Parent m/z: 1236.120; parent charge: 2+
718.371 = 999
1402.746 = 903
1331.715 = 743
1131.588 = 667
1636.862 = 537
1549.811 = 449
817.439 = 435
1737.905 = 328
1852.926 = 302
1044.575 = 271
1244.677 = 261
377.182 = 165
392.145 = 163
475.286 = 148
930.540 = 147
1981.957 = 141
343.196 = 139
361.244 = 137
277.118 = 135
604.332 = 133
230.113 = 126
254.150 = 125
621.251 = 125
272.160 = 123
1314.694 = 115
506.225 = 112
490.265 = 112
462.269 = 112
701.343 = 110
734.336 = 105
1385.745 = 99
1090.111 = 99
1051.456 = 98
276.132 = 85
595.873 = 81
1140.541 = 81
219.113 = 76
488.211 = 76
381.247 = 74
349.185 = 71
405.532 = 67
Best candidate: LTGAFEDTSFASLSNLVNENTLK - 99%
Formula: C108H171N27O39; Calculated mass: 2470.2227 Da; Intensity explained: 92%; Backbone bonds with an ion: 18 of 22; Protein: ATP-dependent RNA helicase DDX18 (Ddx18, Q8K363); Protein positions: 160-182; Protein's organism: Mus musculus; Neutral mass: 2470.225 Da; Residues the ladder does not order: L1-G3, T21-K23
Identified fragments: y(6)+ = 718.371, y(13)+ = 1402.746, y(12)+ = 1331.715, y(10)+ = 1131.588, y(15)+ = 1636.862, y(14)+ = 1549.811, y(7)+ = 817.439, y(16)+ = 1737.905, y(17)+ = 1852.926, y(9)+ = 1044.575, y(11)+ = 1244.677, internal TGAF = 377.182, internal FED = 392.145, y(4)+ = 475.286, y(8)+ = 930.540, y(18)+ = 1981.957, b(4)+ = 343.196, y(3)+ = 361.244, internal FE = 277.118, y(5)+ = 604.332, internal TGA = 230.113, b(3)-H2O+ = 254.150, b(3)+ = 272.160, y(12)-NH3+ = 1314.694, b(5)+ = 490.265, a(5)+ = 462.269, y(6)-NH3+ = 701.343, b(7)+ = 734.336, y(13)-NH3+ = 1385.745, b(10)-H2O+ = 1051.456, internal GAF = 276.132, b(11)+ = 1140.541, internal AF = 219.113

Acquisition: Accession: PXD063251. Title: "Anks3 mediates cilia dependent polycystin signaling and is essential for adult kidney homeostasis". Derived from Mus musculus. Conditions of this sample: strain: Pkd1 flox/flox; Pax8rtTA; TetOCre; material: primary kidney cell culture; extract: anti-Anks3 immunoprecipitate, 75 kDa gel band. The proteins had been digested by trypsin. MS/MS acquired on Q Exactive Plus.